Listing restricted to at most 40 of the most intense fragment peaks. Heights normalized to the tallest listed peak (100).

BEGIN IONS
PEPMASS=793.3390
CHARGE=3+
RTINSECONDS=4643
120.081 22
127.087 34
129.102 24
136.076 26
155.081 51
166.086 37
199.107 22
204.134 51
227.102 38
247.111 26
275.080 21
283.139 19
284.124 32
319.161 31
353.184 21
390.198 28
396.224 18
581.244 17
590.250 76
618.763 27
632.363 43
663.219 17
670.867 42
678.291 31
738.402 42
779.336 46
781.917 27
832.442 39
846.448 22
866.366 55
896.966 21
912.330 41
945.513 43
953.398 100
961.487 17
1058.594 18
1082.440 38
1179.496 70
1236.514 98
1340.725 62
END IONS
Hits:
- FSC(cam)NNGYSLVGPESSTC(cam)QADGK [highly likely]
Mods: carbamidomethylation on C3 and carbamidomethylation on C17
Molecular formula: C97H148N28O38S2
Monoisotopic mass: 2376.9951 Da
Error: +0.0 ppm
Labelled peaks:
ion	m/z
y2	204.13
y3	319.16
y4	390.20
y6	678.29
y7	779.34
y8	866.37
y9	953.40
y10	1082.44
y11	1179.50
y11++	590.25
y12	1236.51
y12++	618.76
y1-H2O	129.10
y11-H2O++	581.24
b6-NH3	663.22
b8-H2O	912.33
internal GP-CO	127.09
internal GP	155.08
internal PE-CO	199.11
internal PE	227.10
internal C(cam)N	275.08
internal GPE	284.12
F immonium	120.08
Y immonium	136.08

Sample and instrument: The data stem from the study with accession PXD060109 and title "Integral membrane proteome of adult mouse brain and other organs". Taxonomy: Mus musculus. Experimental condition: genotype: wild type; material: kidney; extract: integral membrane fraction (carbonate-extracted); time: adult. Peptides were produced with trypsin as the protease.